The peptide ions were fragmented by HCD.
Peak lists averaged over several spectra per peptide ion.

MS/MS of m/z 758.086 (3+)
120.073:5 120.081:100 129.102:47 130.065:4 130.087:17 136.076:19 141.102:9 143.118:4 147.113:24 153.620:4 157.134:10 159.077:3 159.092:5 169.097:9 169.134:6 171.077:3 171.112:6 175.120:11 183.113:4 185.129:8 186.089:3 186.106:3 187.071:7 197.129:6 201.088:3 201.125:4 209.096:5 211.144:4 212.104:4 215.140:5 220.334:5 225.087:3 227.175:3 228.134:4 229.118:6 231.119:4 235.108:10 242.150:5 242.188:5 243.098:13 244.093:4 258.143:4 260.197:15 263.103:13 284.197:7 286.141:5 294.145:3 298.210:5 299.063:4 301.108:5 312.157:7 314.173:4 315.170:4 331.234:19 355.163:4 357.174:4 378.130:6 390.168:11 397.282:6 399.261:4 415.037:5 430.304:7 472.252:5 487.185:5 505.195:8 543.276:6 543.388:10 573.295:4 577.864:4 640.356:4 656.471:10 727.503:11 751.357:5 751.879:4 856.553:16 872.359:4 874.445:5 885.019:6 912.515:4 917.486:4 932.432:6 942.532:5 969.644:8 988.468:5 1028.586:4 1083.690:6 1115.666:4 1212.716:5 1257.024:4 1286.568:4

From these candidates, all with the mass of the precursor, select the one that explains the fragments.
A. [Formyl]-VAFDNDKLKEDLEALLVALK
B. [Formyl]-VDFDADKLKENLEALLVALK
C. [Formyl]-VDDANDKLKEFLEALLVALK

Candidate B: [Formyl]-VDFDADKLKENLEALLVALK. The counts of b and y ions that match are 9 for A, 15 for B and 10 for C.

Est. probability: 99%
Assigned peaks:
  120.08 F immonium
  129.10 y1-H2O
  147.11 y1
  331.23 y3
  130.09 y1-NH3
  856.55 y8
  260.20 y2
  243.10 b2
  263.10 int(DF)
  390.17 b3
  727.50 y7
  157.13 int(AL-CO)
  235.11 int(DF-CO)
  656.47 y6
  543.39 y5
  969.64 y9
  185.13 int(AL)
  505.20 b4
  430.30 y4
  284.20 int(LVA)
  187.07 int(DA)
  397.28 int(ALLV)
  932.43 b8
  378.13 int(DFD)
  171.11 int(VA)
  1083.69 y10
  487.19 b4-H2O
  298.21 int(ALL)
  1212.72 y11
  242.19 y2-H2O
  357.17 int(ENL)
  244.09 int(EN)
  258.14 int(KE)
  228.13 int(NL)
  315.17 int(ADK)
  314.17 int(LEA)
  143.12 int(VA-CO)
  225.09 b2-H2O
  159.08 int(DA-CO)
  227.18 int(LL)
  201.09 int(EA)